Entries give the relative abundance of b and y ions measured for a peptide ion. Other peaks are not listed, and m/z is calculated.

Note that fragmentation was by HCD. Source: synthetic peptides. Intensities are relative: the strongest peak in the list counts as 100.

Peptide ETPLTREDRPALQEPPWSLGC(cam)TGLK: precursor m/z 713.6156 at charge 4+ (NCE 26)
  147.113 5 <y1>
  231.098 4 <b2>
  317.218 2 <y3>
  374.705 2 <y7++>
  418.221 2 <y8++>
  418.266 2 <y4>
  546.281 5 <b14+++>
  559.787 3 <y10++>
  578.297 4 <y5>
  608.313 28 <y11++>
  635.318 41 <y6>
  690.367 3 <b12++>
  702.020 4 <b18+++>
  748.402 15 <y7>
  754.397 7 <b13++>
  793.406 2 <y14++>
  818.918 100 <b14++>
  835.434 31 <y8>
  864.755 15 <b23+++>
  867.444 11 <b15++>
  874.455 5 <y23+++>
  877.451 5 <y16++>
  902.450 3 <b24+++>
  942.453 3 <b8>
  1009.010 12 <b17++>
  1021.514 13 <y9>
  1052.526 11 <b18++>
  1118.566 9 <y10>
  1215.619 2 <y11>

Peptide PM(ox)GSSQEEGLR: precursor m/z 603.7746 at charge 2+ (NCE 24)
  245.095 50 <b2>
  555.248 33 <y10++>
  603.310 100 <y5>
  962.454 83 <y9>

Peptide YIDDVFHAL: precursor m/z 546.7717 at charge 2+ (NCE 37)
  132.102 4 <y1>
  203.139 5 <y2>
  277.155 12 <b2>
  340.198 100 <y3>
  392.182 4 <b3>
  487.266 23 <y4>
  507.209 3 <b4>
  701.362 8 <y6>
  816.389 26 <y7>
  929.473 5 <y8>

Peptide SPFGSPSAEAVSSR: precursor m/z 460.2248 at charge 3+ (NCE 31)
  175.119 17 <y1>
  185.092 10 <b2>
  224.629 4 <y4++>
  262.151 5 <y2>
  332.160 8 <b3>
  349.183 100 <y3>
  389.182 9 <b4>
  448.251 61 <y4>
  476.214 20 <b5>
  519.289 57 <y5>
  648.331 19 <y6>
  660.299 9 <b7>
  731.336 17 <b8>
  860.378 16 <b9>
  931.416 5 <b10>

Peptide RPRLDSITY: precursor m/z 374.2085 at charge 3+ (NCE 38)
  182.081 22 <y1>
  205.635 4 <b3++>
  254.161 2 <b2>
  262.177 1 <b4++>
  283.129 3 <y2>
  319.690 100 <b5++>
  363.206 30 <b6++>
  419.748 2 <b7++>
  638.373 2 <b5>
  725.405 2 <b6>

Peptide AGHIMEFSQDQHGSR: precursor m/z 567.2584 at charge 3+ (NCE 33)
  129.066 2 <b2>
  175.119 11 <y1>
  228.619 14 <y4++>
  262.151 7 <y2>
  266.125 100 <b3>
  292.649 5 <y5++>
  319.172 45 <y3>
  350.162 7 <y6++>
  379.209 25 <b4>
  393.684 1 <b7++>
  414.191 3 <y7++>
  437.200 2 <b8++>
  456.231 36 <y4>
  457.707 17 <y8++>
  510.249 12 <b5>
  531.242 31 <y9++>
  584.290 25 <y5>
  595.763 17 <y10++>
  639.292 18 <b6>
  661.283 53 <y11++>
  699.317 34 <y6>
  717.825 26 <y12++>
  786.360 14 <b7>
  814.865 1 <y14++>
  827.375 16 <y7>
  873.392 6 <b8>
  914.407 22 <y8>
  1001.451 2 <b9>
  1061.476 16 <y9>
  1116.478 5 <b10>
  1190.518 9 <y10>
  1244.536 2 <b11>
  1321.559 2 <y11>

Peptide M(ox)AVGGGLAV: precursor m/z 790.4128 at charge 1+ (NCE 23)
  219.080 7 <b2>
  318.148 21 <b3>
  375.170 10 <b4>
  416.250 3 <y5>
  432.191 12 <b5>
  473.272 39 <y6>
  489.213 19 <b6>
  572.340 28 <y7>
  602.297 95 <b7>
  643.377 1 <y8>
  673.334 100 <b8>

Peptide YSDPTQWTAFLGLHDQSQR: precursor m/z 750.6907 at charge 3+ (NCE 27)
  175.119 8 <y1>
  251.103 20 <b2>
  366.130 22 <b3>
  385.681 8 <y6++>
  390.210 2 <y3>
  470.733 7 <y8++>
  518.268 7 <y4>
  527.275 4 <y9++>
  564.230 3 <b5>
  600.810 9 <y10++>
  633.295 11 <y5>
  636.328 18 <y11++>
  686.852 47 <y12++>
  770.354 18 <y6>
  779.892 77 <y13++>
  843.921 25 <y14++>
  878.368 3 <b7>
  883.438 6 <y7>
  894.445 26 <y15++>
  940.460 23 <y8>
  942.971 100 <y16++>
  1000.485 40 <y17++>
  1044.001 26 <y18++>
  1053.544 9 <y9>
  1200.612 7 <y10>
  1271.649 6 <y11>
  1372.697 6 <y12>
  1558.776 3 <y13>